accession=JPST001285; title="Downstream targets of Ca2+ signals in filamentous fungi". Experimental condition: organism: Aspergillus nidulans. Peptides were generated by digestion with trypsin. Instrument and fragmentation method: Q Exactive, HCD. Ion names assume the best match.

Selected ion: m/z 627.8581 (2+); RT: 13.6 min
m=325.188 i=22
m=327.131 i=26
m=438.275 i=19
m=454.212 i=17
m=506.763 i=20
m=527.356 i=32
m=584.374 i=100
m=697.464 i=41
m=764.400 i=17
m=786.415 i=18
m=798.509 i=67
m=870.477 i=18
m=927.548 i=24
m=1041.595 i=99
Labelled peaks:
527.36  y5+
584.37  y6+
697.46  y7+
798.51  y8+
927.55  y9+
1041.60  y10+
325.19  int. GPAV
Match: NVNETIGPAVIK
P(correct): 99%
Molecular formula: C55H95N15O18; Error: +2.9 ppm; Backbone bonds with an ion: 6 of 11; Observed mass: 1253.702 Da; Order not shown by the fragments: N1-V2, P8-K12